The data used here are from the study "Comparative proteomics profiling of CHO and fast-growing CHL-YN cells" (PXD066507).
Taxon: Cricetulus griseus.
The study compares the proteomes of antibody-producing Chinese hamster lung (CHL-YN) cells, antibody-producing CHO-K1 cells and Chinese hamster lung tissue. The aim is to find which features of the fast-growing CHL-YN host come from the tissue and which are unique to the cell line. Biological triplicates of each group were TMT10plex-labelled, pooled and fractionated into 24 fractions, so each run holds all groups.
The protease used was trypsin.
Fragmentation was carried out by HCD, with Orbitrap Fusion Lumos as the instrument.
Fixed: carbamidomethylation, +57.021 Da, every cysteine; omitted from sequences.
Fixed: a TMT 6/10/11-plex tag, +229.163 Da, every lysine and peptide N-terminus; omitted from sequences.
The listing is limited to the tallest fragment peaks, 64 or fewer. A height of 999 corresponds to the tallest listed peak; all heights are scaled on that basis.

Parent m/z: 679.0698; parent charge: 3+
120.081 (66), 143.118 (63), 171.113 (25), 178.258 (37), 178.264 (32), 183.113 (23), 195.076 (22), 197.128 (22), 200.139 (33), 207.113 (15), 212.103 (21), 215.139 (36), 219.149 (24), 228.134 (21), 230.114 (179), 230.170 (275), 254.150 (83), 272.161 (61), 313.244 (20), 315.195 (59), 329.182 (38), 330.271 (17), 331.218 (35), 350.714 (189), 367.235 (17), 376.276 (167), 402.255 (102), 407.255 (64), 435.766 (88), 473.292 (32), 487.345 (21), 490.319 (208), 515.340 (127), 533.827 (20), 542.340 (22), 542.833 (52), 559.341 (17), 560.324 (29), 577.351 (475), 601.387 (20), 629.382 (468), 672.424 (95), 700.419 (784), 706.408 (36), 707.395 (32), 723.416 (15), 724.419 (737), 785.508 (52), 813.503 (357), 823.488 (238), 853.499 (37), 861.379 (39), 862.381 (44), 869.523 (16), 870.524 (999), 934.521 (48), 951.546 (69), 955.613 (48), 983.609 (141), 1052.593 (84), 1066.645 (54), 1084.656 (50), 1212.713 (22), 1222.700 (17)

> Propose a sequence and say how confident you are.
#1 TALNALGITQVFSNK (high, 99%)

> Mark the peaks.
376.276 y1+; 490.319 y2+; 577.351 y3+; 724.419 y4+; 823.488 y5+; 951.546 y6+; 1052.593 y7+; 1222.700 y9+; 331.218 b1+; 402.255 b2+; 515.340 b3+; 629.382 b4+; 700.419 b5+; 813.503 b6+; 870.524 b7+; 983.609 b8+; 1084.656 b9+; 1212.713 b10+; 473.292 y2-NH3+; 559.341 y3-H2O+; 560.324 y3-NH3+; 706.408 y4-H2O+; 707.395 y4-NH3+; 934.521 y6-NH3+; 853.499 b7-NH3+; 1066.645 b9-H2O+; 487.345 a3+; 601.387 a4+; 672.424 a5+; 785.508 a6+; 955.613 a8+; 143.118 internal LG-CO; 171.113 internal LG; 197.128 internal IT-H2O; 200.139 internal LN-CO; 212.103 internal TQ-H2O; 215.139 internal IT; 228.134 internal LN; 230.114 internal TQ; 254.150 internal GIT-H2O; 272.161 internal GIT; 329.182 internal TQV; 120.081 Imm-F; 230.170 tag ion

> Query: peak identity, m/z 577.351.
m/z 577.351 represents y3+, namely the last 3 residues (SNK), charge 1+.

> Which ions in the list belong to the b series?
b1, b2, b3, b4, b5, b6, b7, b8, b9 and b10.

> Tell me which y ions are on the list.
y1, y2, y3, y4, y5, y6, y7 and y9.